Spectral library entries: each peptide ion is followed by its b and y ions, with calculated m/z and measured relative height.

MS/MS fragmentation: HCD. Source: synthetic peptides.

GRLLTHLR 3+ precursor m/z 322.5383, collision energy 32
175.12 80 y1
213.13 33 y3++
214.13 97 b2
271.18 23 b5++
288.20 100 y2
327.21 56 b3
425.26 53 y3
440.30 24 b4
526.31 26 y4
541.35 15 b5

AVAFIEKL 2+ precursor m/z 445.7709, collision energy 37
132.10 5 y1
171.11 100 b2
242.15 20 b3
260.20 90 y2
325.20 2 y5++
389.24 35 y3
502.32 19 y4
649.39 9 y5
720.43 9 y6

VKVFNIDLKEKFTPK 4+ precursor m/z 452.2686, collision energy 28
147.11 8 y1
228.17 20 b2
244.17 43 y2
246.64 4 y4++
294.68 7 b5++
310.69 1 y5++
327.24 8 b3
330.87 26 y8+++
345.21 11 y3
351.22 2 b6++
369.21 5 y9+++
375.21 2 y6++
406.91 10 y10+++
408.73 3 b7++
439.26 24 y7++
444.92 2 y11+++
474.31 4 b4
492.28 7 y4
493.95 8 y12+++
495.80 64 y8++
521.64 4 b13+++
526.97 17 y13+++
553.32 100 y9++
569.67 40 y14+++
588.35 17 b5
609.86 25 y10++
620.38 5 y5
657.89 4 b11++
666.88 27 y11++
731.43 4 b12++
740.41 22 y12++
749.42 10 y6
781.95 1 b13++
789.95 4 y13++
816.46 3 b7
877.51 4 y7
990.60 1 y8
1105.63 2 y9

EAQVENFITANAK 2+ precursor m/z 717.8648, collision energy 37
147.11 20 y1
201.09 12 b2
218.15 28 y2
329.15 57 b3
332.19 55 y3
403.23 48 y4
428.21 8 b4
504.28 100 y5
617.36 42 y6
764.43 26 y7
878.47 26 y8
1007.52 38 y9
1106.58 18 y10